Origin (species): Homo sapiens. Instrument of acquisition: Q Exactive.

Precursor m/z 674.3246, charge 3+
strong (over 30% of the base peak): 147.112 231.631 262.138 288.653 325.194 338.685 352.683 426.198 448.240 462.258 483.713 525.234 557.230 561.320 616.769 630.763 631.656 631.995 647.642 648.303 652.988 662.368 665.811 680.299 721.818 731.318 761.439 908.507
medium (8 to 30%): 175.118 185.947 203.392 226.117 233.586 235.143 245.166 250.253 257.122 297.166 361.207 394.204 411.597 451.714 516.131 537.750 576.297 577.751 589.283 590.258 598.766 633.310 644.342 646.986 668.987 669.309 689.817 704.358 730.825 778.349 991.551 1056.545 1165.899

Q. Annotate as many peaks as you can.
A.
147.112,y1
262.138,y2
361.207,y3
448.240,y4
561.320,y5
662.368,y6
761.439,y7
908.507,y8
325.194,b3
462.258,b4
231.631,b4 2+
576.297,b5
288.653,b5 2+
704.358,b6
352.683,b6 2+
426.198,b7 2+
483.713,b8 2+
557.230,b9 2+
630.763,b10 2+
680.299,b11 2+
730.825,b12 2+
991.551,y9-CH4SO
721.818,b12-H2O 2+
778.349,b13-H2O 2+
652.988,precursor-CH4SO 3+
731.318,b12 2+ isotope

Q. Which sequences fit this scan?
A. RPAHNQM(+15.99)DM(+15.99)FVTLSVDK
Confidence in the match: almost certain, 99%